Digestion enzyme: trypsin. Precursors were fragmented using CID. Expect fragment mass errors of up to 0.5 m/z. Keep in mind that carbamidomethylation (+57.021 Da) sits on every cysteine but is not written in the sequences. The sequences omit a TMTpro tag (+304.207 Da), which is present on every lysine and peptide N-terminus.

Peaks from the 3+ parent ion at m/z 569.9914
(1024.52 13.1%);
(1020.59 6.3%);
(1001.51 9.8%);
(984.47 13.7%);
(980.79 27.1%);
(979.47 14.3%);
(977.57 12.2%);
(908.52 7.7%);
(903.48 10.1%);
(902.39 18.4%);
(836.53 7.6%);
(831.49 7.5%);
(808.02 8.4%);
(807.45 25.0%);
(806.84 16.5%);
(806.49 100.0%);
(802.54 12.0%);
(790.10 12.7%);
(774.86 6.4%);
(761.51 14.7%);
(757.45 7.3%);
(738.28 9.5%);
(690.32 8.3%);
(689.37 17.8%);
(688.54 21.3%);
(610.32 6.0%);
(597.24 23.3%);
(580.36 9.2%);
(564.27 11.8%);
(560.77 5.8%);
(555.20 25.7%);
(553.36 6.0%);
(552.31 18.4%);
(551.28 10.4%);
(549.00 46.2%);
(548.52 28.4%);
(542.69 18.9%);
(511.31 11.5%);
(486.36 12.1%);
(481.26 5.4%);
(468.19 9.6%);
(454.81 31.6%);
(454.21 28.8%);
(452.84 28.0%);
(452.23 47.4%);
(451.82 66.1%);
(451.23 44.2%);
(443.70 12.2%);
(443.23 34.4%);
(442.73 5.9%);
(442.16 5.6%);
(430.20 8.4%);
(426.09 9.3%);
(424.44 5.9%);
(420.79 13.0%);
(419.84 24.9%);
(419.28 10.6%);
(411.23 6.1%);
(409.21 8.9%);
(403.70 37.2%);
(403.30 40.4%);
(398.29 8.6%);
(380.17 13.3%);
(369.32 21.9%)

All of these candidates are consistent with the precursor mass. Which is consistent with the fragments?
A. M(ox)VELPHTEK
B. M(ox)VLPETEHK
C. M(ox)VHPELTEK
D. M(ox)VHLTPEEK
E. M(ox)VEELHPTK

Answer: D
Matches among the b and y ions: 4 for A, 4 for B, 6 for C, 11 for D and 4 for E.

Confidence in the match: 0.99
Fragment matches: y4++ 403.70 | a1 424.44 | b5-H2O++ 442.73 | y1 451.23 | b5++ 451.82 | b1 452.23 | y5++ 454.21 | b2 551.28 | parent-H2O+++ 564.27 | y2 580.36 | b3 688.54 | y4 806.49 | b5 902.39 | b5 M+1 903.48 | y6 1020.59